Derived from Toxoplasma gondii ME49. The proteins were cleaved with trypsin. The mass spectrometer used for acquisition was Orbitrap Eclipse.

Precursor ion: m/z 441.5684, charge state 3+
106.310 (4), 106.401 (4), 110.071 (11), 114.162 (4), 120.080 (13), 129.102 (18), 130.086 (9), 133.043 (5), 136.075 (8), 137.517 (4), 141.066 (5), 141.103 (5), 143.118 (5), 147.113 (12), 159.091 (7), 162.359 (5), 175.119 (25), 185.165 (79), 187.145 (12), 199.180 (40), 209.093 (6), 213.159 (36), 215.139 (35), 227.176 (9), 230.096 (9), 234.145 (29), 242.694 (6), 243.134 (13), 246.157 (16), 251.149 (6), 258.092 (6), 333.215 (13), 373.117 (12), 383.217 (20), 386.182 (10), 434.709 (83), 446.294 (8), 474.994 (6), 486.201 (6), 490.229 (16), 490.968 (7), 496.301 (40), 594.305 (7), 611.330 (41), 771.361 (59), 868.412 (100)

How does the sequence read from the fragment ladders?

The precursor is at m/z 441.5684, its charge is 3+, and its neutral mass is 1321.683 Da.

y ladder (C-terminus first), start = water + proton (19.018):
y1 175.119: +156.101 = R
y2 246.157: +71.038 = A
y3 383.217: +137.060 = H
y4 496.301: +113.084 = L/I
y5 611.330: +115.029 = D
y6 771.361: +160.031 = C(+57.02)
y7 868.412: +97.051 = P
Remainder from the last y ion to MH+: 454.28 = an unread stretch

Result: <454.28>PC[Carbamidomethyl]DLHAR, incomplete where a mass is shown. Leu and Ile weigh the same, so both are written L.

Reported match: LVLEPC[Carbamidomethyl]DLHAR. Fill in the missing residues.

- LVLE: calculated 454.279, observed 454.28
Calculated mass 1321.681 Da; observed 1321.683 Da.

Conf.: 99%
Assignments: 110.071: Imm-H | 133.043: Imm-C(cam) | 175.119: y1 | 185.165: a2 | 213.159: b2 | 215.139: internal LE-CO | 230.096: internal PC[Carbamidomethyl]-CO | 243.134: internal LE | 246.157: y2 | 251.149: internal LH | 258.092: internal PC[Carbamidomethyl] | 373.117: internal PC[Carbamidomethyl]D | 383.217: y3 | 386.182: y6²⁺ | 434.709: y7²⁺ | 486.201: internal PC[Carbamidomethyl]DL | 490.229: y8-H2O²⁺ | 496.301: y4 | 594.305: y5-NH3 | 611.330: y5 | 771.361: y6 | 868.412: y7